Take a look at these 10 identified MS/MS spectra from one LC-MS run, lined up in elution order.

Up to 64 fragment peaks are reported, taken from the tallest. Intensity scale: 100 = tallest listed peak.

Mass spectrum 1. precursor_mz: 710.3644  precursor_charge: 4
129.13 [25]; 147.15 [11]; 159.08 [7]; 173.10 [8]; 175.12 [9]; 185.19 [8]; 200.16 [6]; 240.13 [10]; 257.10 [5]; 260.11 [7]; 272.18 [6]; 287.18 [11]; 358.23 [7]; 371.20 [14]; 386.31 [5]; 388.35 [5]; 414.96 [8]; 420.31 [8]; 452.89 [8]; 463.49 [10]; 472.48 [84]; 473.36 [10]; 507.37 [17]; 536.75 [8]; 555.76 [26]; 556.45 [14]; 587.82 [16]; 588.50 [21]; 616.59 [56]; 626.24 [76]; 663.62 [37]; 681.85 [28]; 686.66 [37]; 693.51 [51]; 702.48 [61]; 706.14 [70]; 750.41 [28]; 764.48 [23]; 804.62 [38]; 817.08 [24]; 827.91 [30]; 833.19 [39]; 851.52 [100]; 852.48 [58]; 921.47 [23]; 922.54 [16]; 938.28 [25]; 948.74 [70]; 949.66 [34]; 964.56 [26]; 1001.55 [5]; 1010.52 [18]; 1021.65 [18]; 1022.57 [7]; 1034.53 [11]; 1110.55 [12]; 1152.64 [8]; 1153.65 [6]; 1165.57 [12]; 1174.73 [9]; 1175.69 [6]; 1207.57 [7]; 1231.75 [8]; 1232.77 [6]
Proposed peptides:
1. DGNASVRKDPSSNAAHGPLLSASVSSSVK, secure
Calculated mass: 2837.4268 Da; Neutral mass: 2837.428 Da; Residues the ladder does not order: D1-G2, S5-K8, P10-H16, P18-L19, S23-V24, S26-V28
Interpreted peaks:
129.13: y(1)-H2O
147.15: y(1)
173.10: b(2)
287.18: b(3)
358.23: b(4)
414.96: b(8)++
420.31: y(4)
472.48: b(9)++
507.37: y(5)
616.59: y(13)++
663.62: b(20)+++
693.51: y(7)
706.14: precursor-H2O++++
764.48: y(8)
804.62: b(16)++
827.91: y(25)+++
833.19: b(17)++
851.52: y(9)
852.48: y(9) 13C
938.28: b(19)++
948.74: y(20)++
964.56: y(10)
1110.55: b(11)-NH3
1174.73: y(12)
1175.69: y(12) 13C
1231.75: y(13)
1232.77: y(13) 13C

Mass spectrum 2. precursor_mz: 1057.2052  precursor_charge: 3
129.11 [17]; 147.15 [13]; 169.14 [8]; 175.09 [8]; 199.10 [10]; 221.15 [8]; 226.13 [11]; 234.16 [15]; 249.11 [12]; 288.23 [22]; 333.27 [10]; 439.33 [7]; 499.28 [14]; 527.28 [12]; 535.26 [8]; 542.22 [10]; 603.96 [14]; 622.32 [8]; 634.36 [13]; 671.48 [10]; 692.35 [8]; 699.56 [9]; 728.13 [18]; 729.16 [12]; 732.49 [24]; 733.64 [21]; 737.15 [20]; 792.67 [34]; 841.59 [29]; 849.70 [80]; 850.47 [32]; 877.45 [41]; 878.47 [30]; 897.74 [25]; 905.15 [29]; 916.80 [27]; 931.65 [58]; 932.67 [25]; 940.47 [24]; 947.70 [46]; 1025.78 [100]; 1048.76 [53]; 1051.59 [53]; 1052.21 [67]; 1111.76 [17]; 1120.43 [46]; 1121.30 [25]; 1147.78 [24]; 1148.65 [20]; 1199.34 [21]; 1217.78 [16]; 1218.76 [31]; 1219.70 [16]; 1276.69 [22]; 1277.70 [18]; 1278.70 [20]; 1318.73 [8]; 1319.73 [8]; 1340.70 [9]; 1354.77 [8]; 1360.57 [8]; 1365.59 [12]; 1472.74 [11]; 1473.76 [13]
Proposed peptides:
1. KRNQPTLANTSENENPVETDPTVTSLVSK, secure
Calculated mass: 3168.5899 Da; Neutral mass: 3168.594 Da; Residues the ladder does not order: K1-Q4, P5-E12, N13-E14, P16-V17, T19-D20, P21-V23, T24-L26
Interpreted peaks:
129.11: y(1)-H2O
147.15: y(1)
234.16: y(2)
333.27: y(3)
527.28: b(4)
634.36: y(6)
728.13: b(13)++ or y(14)-H2O++
737.15: y(14)++
792.67: b(14)++
849.70: b(15)++
931.65: y(9)
932.67: y(9) 13C
947.70: b(17)++
1051.59: precursor-H2O+++
1120.43: b(20)++
1147.78: y(11)
1148.65: y(11) 13C
1276.69: y(12)
1277.70: y(12) 13C
1340.70: b(12)
1472.74: y(14)

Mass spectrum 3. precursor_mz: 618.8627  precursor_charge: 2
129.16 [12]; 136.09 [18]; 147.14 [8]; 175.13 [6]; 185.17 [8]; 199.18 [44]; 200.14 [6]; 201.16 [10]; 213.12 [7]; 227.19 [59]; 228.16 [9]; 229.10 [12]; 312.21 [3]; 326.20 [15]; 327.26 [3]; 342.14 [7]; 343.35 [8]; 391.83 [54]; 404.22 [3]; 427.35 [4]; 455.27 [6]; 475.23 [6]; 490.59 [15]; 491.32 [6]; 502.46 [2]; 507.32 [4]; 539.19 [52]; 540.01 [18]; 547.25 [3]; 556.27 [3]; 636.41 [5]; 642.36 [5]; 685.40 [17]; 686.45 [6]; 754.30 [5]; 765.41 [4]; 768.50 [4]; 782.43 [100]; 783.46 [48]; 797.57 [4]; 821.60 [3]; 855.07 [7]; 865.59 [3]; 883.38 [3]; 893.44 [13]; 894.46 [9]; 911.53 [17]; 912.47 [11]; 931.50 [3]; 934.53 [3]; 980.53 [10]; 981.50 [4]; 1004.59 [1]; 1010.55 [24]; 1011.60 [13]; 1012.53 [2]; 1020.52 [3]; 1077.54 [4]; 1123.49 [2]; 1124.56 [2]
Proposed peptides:
1. LLVEPPLAQEK, secure
Calculated mass: 1235.7125 Da; Neutral mass: 1235.711 Da; Residues the ladder does not order: P6-L7, Q9-E10
Interpreted peaks:
129.16: y(1)-H2O
147.14: y(1)
199.18: a(2)
227.19: b(2)
326.20: b(3)
343.35: y(6)++
391.83: y(7)++
404.22: y(3)
427.35: a(4)
455.27: b(4)
475.23: y(4)
685.40: y(6)
686.45: y(6) 13C
765.41: y(7)-NH3
782.43: y(7)
783.46: y(7) 13C
893.44: y(8)-H2O
911.53: y(8)
912.47: y(8) 13C
1010.55: y(9)
1011.60: y(9) 13C

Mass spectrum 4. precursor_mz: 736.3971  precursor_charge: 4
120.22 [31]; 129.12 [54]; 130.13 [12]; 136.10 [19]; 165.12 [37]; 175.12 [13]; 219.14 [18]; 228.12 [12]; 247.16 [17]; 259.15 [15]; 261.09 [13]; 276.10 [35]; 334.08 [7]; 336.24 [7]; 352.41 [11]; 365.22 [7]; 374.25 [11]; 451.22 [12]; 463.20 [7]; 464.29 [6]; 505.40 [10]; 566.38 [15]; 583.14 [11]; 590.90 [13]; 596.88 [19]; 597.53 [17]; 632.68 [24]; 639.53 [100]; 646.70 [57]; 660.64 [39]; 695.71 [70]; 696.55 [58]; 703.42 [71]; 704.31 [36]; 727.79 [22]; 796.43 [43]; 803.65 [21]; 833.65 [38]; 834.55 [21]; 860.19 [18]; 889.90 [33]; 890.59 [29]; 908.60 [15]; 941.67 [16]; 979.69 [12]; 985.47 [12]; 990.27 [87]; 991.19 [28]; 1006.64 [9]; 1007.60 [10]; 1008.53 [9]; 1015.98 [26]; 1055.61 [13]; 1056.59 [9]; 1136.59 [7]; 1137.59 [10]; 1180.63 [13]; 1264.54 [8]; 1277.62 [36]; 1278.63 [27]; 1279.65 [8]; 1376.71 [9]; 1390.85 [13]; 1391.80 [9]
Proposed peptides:
1. FQPLNLQRPVHHVVPPSTVTEDYLR, probable
Calculated mass: 2941.5563 Da; Neutral mass: 2941.559 Da; Residues the ladder does not order: F1-Q2, P3-V10, H11-V13, P16-V19, T20-E21, Y23-L24
Interpreted peaks:
120.22: F immonium
136.10: Y immonium
175.12: y(1)
259.15: b(2)-NH3
276.10: b(2)
451.22: y(3)
566.38: y(4)
590.90: y(10)++
597.53: b(10)++
639.53: y(11)++
796.43: y(6)
833.65: b(14)++
889.90: y(23)+++
1180.63: y(10)
1277.62: y(11)
1278.63: y(11) 13C
1376.71: y(12)

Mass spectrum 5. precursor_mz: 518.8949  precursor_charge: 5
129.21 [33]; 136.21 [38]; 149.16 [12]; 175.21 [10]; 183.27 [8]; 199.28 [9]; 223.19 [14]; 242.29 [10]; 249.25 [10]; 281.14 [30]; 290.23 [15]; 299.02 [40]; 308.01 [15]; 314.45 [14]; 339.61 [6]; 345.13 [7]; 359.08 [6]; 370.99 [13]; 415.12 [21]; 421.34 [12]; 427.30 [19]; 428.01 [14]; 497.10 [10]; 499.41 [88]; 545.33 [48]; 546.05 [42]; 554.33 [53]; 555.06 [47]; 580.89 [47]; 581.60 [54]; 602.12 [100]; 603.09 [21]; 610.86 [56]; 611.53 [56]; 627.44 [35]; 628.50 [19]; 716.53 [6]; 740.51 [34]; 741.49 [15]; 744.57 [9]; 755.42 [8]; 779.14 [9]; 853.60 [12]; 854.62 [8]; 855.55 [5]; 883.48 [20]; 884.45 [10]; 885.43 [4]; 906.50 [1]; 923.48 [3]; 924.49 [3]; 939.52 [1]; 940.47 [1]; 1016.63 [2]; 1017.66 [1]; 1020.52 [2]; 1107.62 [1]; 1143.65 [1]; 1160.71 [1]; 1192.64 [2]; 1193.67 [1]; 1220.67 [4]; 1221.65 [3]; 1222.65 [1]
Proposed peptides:
1. DRQELLQHSLPLGSYLLKPVQR, secure
Calculated mass: 2589.4391 Da; Neutral mass: 2589.438 Da; Residues the ladder does not order: D1-L6, P11-L12, P19-Q21
Interpreted peaks:
136.21: Y immonium
175.21: y(1)
314.45: y(5)++
370.99: y(6)++
427.30: y(7)++
499.41: y(4)
554.33: b(9)++
580.89: y(10)++
610.86: b(10)++
627.44: y(5)
740.51: y(6)
741.49: y(6) 13C
744.57: b(13)++
755.42: b(6)
779.14: b(14)-H2O++
853.60: y(7)
883.48: b(7)
884.45: b(7) 13C
1016.63: y(8)
1017.66: y(8) 13C
1020.52: b(8)
1107.62: b(9)
1160.71: y(10)
1220.67: b(10)
1221.65: b(10) 13C

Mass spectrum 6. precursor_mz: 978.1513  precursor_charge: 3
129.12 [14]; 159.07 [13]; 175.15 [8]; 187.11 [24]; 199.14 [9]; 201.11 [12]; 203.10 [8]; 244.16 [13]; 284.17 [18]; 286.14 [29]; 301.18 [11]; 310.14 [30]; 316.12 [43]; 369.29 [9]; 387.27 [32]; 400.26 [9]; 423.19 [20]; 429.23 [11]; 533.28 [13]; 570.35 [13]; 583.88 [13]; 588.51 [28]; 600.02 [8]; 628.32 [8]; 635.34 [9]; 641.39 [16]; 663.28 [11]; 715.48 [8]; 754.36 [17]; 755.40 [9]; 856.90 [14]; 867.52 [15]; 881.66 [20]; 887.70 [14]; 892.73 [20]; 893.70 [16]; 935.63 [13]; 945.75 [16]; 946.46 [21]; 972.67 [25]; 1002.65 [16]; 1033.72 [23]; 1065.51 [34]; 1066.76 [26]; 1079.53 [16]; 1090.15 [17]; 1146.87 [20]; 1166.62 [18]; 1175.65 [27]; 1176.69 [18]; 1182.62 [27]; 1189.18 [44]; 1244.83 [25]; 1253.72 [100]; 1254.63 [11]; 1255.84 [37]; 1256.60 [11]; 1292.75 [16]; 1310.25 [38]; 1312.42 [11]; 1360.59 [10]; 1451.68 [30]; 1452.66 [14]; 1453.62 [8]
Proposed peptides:
1. GDHLFALLSSETQQDDPVTYKGFVHK, probable
Calculated mass: 2931.4403 Da; Neutral mass: 2931.432 Da; Residues the ladder does not order: G1-H3, F5-A6, E11-D16, P17-Y20, K21-V24, H25-K26
Interpreted peaks:
129.12: y(1)-H2O
203.10: b(4)-H2O++
284.17: y(2)
310.14: b(3)
423.19: b(4)
570.35: b(5) or y(5)-NH3
588.51: y(10)++ or y(15)+++
641.39: b(6)
715.48: y(6)
754.36: b(7)
755.40: b(7) 13C
867.52: b(8)
946.46: y(16)++
1033.72: y(18)++
1090.15: y(19)++
1146.87: y(20)++
1175.65: y(10)
1176.69: y(10) 13C
1253.72: b(12)-H2O
1254.63: b(12)-H2O 13C
1255.84: y(22)++
1312.42: y(23)++

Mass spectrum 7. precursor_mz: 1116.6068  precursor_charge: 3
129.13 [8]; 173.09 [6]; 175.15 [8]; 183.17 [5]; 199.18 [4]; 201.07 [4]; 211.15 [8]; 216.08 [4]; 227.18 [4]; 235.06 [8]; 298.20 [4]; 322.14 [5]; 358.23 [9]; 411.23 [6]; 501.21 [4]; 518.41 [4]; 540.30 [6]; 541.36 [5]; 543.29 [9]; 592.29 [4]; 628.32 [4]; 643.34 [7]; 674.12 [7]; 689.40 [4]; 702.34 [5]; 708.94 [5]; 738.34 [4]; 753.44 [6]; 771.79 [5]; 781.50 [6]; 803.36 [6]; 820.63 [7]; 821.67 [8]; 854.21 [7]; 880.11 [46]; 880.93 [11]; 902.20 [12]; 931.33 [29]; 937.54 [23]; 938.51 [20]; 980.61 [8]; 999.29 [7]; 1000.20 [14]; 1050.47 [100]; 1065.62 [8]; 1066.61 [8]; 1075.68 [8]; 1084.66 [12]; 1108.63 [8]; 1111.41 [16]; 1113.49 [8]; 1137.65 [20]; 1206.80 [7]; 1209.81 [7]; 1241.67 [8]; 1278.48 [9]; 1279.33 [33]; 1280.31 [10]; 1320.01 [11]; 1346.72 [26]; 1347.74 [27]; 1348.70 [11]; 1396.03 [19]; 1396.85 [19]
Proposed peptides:
1. TVPLFPHPSVPSLSPTESKPALQPSPPTSPVR, probable
Calculated mass: 3346.7925 Da; Neutral mass: 3346.799 Da; Residues the ladder does not order: T1-V2, P6-H7, P8-V10, P11-E17, S18-K19, A21-L22, P24-S25, P26-V31
Interpreted peaks:
173.09: a(2)
175.15: y(1)
183.17: b(2)-H2O
201.07: b(2)
298.20: b(3)
411.23: b(4)
540.30: b(5)-H2O
674.12: y(13)++
753.44: y(7)
781.50: y(15)++
937.54: y(9)
1050.47: b(20)++
1065.62: y(10)
1075.68: b(10)
1241.67: b(12)-H2O
1278.48: y(25)++
1346.72: y(13) or b(26)++
1396.03: y(27)++

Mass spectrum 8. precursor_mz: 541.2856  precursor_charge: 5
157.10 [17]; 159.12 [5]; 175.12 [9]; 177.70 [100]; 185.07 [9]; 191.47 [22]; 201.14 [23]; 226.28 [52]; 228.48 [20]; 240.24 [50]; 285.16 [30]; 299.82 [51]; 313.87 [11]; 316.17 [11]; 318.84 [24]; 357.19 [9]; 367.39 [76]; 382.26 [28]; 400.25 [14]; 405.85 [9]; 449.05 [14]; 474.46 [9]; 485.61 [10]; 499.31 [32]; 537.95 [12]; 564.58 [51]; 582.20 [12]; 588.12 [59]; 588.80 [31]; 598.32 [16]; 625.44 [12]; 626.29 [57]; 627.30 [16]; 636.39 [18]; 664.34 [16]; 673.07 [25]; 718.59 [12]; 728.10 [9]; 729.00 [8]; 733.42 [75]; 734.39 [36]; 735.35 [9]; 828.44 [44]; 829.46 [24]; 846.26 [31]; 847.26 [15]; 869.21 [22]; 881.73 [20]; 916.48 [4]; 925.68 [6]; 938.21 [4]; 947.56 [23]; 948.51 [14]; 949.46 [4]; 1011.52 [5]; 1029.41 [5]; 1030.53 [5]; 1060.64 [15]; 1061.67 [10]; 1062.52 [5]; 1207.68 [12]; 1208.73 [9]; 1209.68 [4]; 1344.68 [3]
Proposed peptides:
1. ARGPPFSDLASMQHFITLPHVQPR, secure
Calculated mass: 2701.3911 Da; Neutral mass: 2701.392 Da; Residues the ladder does not order: A1-G3, S11-Q13, T17-L18, Q22-P23
Interpreted peaks:
157.10: y(1)-H2O
175.12: y(1)
240.24: b(5)++
285.16: b(3)
313.87: b(6)++
318.84: y(5)++
357.19: b(7)++
367.39: y(6)++
382.26: b(4)
400.25: y(3)
474.46: y(8)++
499.31: y(4)
537.95: precursor-H2O^5
564.58: y(14)+++
588.12: y(15)+++
598.32: a(6)
626.29: b(6)
627.30: b(6) 13C
636.39: y(5)
664.34: y(17)+++
673.07: y(11)++
728.10: y(12)-H2O++
733.42: y(6)
734.39: y(6) 13C
828.44: b(8)
846.26: y(14)++
881.73: y(15)++
938.21: y(16)++
947.56: y(8)
948.51: y(8) 13C
1060.64: y(9)
1061.67: y(9) 13C
1207.68: y(10)
1208.73: y(10) 13C
1344.68: y(11)

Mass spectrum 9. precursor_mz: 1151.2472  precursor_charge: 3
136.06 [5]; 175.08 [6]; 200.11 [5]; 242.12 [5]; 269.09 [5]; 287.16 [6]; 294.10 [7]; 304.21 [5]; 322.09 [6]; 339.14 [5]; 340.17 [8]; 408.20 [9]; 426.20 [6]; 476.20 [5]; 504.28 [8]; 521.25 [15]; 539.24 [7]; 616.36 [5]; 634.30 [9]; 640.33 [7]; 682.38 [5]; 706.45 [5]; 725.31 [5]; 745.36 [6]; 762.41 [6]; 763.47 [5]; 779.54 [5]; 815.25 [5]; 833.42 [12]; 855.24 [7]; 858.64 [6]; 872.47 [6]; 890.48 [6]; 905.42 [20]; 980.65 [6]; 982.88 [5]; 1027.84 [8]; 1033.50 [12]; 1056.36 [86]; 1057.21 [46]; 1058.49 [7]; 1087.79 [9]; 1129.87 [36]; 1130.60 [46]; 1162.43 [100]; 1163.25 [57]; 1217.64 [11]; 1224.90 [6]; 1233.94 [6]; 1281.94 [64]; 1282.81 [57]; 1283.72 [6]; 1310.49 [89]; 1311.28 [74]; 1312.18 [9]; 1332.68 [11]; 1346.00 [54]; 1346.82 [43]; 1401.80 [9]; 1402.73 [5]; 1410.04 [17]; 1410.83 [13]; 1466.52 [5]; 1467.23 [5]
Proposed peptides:
1. AQSAYLQAGPAAPDGPGLASACSLSSLREPEALPR, probable
Calculated mass: 3450.7202 Da; Neutral mass: 3450.720 Da; Residues the ladder does not order: A1-Q2, A4-Y5, P10-A11, P13-D14, P16-A19, S20-A21, C22-E29, P30-P34
Interpreted peaks:
136.06: Y immonium
175.08: y(1)
200.11: b(2)
269.09: b(3)-H2O
287.16: b(3)
340.17: b(4)-H2O
504.28: b(5)-NH3
521.25: b(5)
616.36: b(6)-H2O
634.30: b(6)
682.38: y(6)
745.36: b(7)-NH3
762.41: b(7)
779.54: y(14)++
833.42: b(8) or b(18)++
858.64: y(16)++
872.47: b(9)-H2O
890.48: b(9)
1027.84: y(20)++
1056.36: y(21)++
1058.49: b(11)
1129.87: b(12)
1162.43: y(23)++
1281.94: y(26)++
1310.49: y(27)++
1346.00: y(28)++
1410.04: y(29)++
1466.52: y(30)++

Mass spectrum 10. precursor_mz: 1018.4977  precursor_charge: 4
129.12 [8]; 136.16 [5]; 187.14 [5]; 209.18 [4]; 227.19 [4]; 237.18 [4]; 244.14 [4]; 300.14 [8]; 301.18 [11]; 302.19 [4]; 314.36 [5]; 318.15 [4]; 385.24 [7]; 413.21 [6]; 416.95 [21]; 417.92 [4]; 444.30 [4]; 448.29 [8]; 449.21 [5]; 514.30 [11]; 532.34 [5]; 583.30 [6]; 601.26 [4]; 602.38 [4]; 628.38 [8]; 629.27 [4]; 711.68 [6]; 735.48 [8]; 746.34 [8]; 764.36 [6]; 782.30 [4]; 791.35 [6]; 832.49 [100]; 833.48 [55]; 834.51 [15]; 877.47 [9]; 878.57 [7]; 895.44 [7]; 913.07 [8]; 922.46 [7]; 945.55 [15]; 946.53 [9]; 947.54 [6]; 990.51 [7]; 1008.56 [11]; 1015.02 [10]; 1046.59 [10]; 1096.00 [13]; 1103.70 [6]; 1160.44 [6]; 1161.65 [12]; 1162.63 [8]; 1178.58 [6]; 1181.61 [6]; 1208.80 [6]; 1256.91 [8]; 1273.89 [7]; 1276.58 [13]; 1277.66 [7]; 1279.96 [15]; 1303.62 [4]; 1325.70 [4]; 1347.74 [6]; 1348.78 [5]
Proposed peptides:
1. ESTLTSYIILQTEEKPSSLSTDGQDADDTLPSSIFGPK, probable
Calculated mass: 4069.9743 Da; Neutral mass: 4069.962 Da; Residues the ladder does not order: E1-T3, L4-T5, S6-Y7, L10-D25, S32-I34, P37-K38
Interpreted peaks:
129.12: y(1)-H2O
136.16: Y immonium
227.19: y(2)-NH3
244.14: y(2)
300.14: b(3)-H2O
301.18: y(3)
318.15: b(3)
413.21: b(4)-H2O
416.95: y(8)++
448.29: y(4)
514.30: b(5)-H2O
532.34: b(5)
601.26: b(6)-H2O
735.48: y(7)
764.36: b(7)-H2O
782.30: b(7)
832.49: y(8)
833.48: y(8) 13C
877.47: b(8)-H2O
895.44: b(8)
945.55: y(9)
946.53: y(9) 13C
990.51: b(9)-H2O
1008.56: b(9)
1046.59: y(10)
1096.00: b(20)-H2O++ or b(20)-NH3++
1103.70: b(10)-H2O
1161.65: y(11)
1162.63: y(11) 13C
1276.58: y(12)
1277.66: y(12) 13C
1279.96: y(36)-H2O+++ or y(36)-NH3+++
1347.74: y(13)
1348.78: y(13) 13C

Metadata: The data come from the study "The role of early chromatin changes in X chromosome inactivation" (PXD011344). Source species: Mus musculus. Sample details: strain: TX1072 female embryonic stem cell line or derived clone; material: embryonic stem cell nuclear extract; extract: anti-FLAG immunoprecipitation, on-bead digest. The digest was prepared with trypsin. MS2 spectra: HCD, acquired on Orbitrap Fusion. Fragment masses are of low resolution, good to about 0.5 m/z.